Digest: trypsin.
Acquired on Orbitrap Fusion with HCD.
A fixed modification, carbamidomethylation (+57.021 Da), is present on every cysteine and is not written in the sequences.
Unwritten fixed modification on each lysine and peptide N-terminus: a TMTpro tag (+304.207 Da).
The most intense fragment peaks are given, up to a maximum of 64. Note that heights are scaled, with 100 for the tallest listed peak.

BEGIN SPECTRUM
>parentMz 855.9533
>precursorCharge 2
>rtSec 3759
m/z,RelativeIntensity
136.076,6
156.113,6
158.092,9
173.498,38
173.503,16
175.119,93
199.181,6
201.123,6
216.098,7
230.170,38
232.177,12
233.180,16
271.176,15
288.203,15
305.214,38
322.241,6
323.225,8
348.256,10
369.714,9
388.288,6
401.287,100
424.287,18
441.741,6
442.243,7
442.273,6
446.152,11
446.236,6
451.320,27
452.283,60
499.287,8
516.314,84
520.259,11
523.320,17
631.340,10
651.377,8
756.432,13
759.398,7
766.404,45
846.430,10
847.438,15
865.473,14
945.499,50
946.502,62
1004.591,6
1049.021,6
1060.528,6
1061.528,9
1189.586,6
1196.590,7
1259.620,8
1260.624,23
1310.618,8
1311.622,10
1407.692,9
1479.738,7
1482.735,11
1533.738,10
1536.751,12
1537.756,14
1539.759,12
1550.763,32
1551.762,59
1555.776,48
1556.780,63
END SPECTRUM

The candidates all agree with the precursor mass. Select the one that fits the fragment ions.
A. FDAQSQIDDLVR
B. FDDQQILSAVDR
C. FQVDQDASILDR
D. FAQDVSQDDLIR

Choice D, FAQDVSQDDLIR. Matched b and y ions stand at 5 for A, 3 for B, 4 for C and 16 for D.

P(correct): 99%
Assignments:
175.119  y1
288.203  y2
401.287  y3
516.314  y4
631.340  y5
759.398  y6
846.430  y7
945.499  y8
1060.528  y9
1259.620  y11
452.283  b1
523.320  b2
651.377  b3
766.404  b4
865.473  b5
1310.618  b9
158.092  y1-NH3
271.176  y2-NH3
499.287  y4-NH3
424.287  a1
847.438  p-NH3^2
216.098  int. SQ
446.152  int. SQDD
305.214  tag ion
1311.622  b9 isotope